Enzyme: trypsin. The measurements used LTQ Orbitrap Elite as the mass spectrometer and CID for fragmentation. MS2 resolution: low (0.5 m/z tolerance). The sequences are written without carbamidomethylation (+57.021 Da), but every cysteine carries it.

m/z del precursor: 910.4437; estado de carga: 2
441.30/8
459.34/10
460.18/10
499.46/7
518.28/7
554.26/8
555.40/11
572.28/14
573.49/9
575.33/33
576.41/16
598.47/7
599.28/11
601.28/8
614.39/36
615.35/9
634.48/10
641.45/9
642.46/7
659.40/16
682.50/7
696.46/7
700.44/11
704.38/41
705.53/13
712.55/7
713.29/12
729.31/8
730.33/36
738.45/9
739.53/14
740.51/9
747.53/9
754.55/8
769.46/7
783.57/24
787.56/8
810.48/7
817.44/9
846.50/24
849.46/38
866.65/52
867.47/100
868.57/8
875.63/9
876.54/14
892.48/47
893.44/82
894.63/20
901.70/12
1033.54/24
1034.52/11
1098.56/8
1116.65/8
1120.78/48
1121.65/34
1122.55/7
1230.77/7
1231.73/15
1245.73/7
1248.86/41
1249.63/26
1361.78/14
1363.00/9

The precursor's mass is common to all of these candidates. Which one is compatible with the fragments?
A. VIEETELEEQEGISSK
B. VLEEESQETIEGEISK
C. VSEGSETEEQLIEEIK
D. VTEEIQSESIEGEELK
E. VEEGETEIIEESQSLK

D; VTEEIQSESIEGEELK. b and y ion matches: 3 for A, 2 for B, 4 for C, 15 for D and 0 for E.

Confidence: very high
Fragment matches: 704.38 is y6, 575.33 is y5, 1033.54 is y9, 576.41 is y5 M+1, 572.28 is b5, 1361.78 is y12, 705.53 is y6 M+1, 901.70 is p-H2O^2+, 1034.52 is y9 M+1, 700.44 is b6, 459.34 is b4, 817.44 is y7, 1116.65 is b10, 554.26 is b5-H2O, 1098.56 is b10-H2O, 441.30 is b4-H2O, 787.56 is b7, 1245.73 is b11, 810.48 is y14^2+, 518.28 is y4, 682.50 is b6-H2O, 769.46 is b7-H2O